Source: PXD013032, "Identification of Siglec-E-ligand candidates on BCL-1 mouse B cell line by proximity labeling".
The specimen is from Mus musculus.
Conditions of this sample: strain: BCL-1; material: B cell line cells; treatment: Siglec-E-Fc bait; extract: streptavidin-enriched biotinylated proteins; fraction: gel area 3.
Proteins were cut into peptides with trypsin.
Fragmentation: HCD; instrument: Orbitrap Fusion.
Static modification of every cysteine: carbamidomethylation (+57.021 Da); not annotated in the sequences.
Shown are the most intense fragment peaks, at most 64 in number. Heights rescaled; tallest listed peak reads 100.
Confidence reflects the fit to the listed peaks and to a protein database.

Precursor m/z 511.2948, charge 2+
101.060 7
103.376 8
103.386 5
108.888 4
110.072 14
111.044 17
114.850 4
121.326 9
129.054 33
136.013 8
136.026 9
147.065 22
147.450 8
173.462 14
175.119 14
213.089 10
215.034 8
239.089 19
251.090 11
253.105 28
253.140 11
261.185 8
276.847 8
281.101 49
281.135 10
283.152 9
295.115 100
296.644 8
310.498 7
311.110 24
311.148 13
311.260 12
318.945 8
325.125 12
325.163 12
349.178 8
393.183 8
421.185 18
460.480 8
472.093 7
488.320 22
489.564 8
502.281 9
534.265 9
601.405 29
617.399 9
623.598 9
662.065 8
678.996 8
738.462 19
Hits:
1. [+27.9949]-SPAHLSLIR (0.45)
2. S[+27.9949]PAHLSLIR (0.45)
These differ only in where the modification sits.
Measured neutral mass: 1020.575 Da
Marked peaks under the best match: y5 601.405; y4 488.320; y6 738.462; b4 421.185; y1 175.119; immonium H 110.072; b6^2 311.148; b2 213.089; parent-H2O^2 502.281; b5 534.265